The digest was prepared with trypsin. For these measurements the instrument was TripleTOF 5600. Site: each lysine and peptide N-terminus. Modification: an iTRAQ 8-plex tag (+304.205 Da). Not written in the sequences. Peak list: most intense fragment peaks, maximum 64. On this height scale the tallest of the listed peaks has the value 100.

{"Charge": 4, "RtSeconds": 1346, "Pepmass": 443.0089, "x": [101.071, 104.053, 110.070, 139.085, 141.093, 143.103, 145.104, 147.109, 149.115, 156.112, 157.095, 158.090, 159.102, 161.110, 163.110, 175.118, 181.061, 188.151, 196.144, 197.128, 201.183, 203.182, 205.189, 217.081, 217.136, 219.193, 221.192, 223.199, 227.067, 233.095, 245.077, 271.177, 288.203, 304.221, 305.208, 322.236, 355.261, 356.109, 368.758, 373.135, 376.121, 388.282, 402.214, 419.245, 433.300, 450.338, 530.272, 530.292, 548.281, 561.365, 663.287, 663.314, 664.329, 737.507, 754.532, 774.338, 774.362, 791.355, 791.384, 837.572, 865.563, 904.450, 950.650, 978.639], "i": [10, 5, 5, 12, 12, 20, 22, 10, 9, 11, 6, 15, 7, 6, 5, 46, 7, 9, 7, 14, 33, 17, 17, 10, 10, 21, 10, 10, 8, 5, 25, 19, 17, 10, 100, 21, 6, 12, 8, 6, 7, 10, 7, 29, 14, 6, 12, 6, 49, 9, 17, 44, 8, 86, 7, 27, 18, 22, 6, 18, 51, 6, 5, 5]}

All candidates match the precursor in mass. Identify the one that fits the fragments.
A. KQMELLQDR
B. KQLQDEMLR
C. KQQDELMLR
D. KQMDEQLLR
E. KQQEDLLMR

The answer is B, KQLQDEMLR. Series b and y, matched ions: 4 for A, 10 for B, 6 for C, 5 for D and 5 for E.

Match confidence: 0.99
Labelled peaks:
737.507	b1
865.563	b2
548.281	y4
175.118	y1
663.314	y5
419.245	y3
774.338	y6-NH3
245.077	DE internal
271.177	y2-NH3
837.572	a2
288.203	y2
158.090	y1-NH3
530.272	y4-H2O
101.071	immonium Q
217.081	DE-CO internal
227.067	DE-H2O internal
402.214	y3-NH3
373.135	QDE internal
791.384	y6
904.450	y7
978.639	b3
104.053	immonium M
950.650	a3